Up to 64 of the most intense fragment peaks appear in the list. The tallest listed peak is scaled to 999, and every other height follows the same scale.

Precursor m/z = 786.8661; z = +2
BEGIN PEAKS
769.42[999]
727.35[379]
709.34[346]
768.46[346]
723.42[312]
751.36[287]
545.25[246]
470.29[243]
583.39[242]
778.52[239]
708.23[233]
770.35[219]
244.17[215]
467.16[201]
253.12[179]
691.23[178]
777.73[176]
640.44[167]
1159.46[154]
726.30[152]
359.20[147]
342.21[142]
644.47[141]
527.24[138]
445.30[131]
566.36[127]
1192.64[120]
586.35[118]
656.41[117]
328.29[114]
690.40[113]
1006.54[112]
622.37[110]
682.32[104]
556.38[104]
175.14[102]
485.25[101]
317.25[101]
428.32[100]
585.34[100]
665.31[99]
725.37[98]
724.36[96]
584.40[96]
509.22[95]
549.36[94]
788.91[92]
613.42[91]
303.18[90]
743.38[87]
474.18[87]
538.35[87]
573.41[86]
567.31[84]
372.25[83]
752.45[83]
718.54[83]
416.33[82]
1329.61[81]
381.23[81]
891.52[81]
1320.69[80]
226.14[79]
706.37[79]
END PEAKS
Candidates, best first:
1) HDKWN[Deamidated]TDTSDKPK [firm]
Mods: deamidation on N5 | Molecular formula: C67H101N19O25 | Calculated mass: 1571.7216 Da | Error: -2.5 ppm | Share of listed intensity explained: 24% | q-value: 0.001 | Observed mass: 1571.718 Da
Identified fragments: 226.14 [y2-H2O], 244.17 [y2], 253.12 [b2], 372.25 [y3], 381.23 [b3], 470.29 [y4-NH3], 549.36 [b4-H2O], 556.38 [y5-H2O], 665.31 [b5-NH3], 682.32 [b5], 709.34 [y12-H2O++], 718.54 [y12++], 777.73 [precursor-H2O++], 891.52 [y8], 1006.54 [y9], 1192.64 [y10], 1320.69 [y11], 1329.61 [b11]

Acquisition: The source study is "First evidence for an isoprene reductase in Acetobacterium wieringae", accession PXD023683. The sample: organism: enrichment culture (Acetobacterium wieringae and Comamonas sp.); material: cells; medium: H2/bicarbonate minimal medium; treatment: no isoprene; time: 10 days. The digesting enzyme was trypsin. Tandem mass spectra were obtained on Orbitrap Fusion Lumos by means of HCD fragmentation. Fragment tolerance: 0.5 m/z.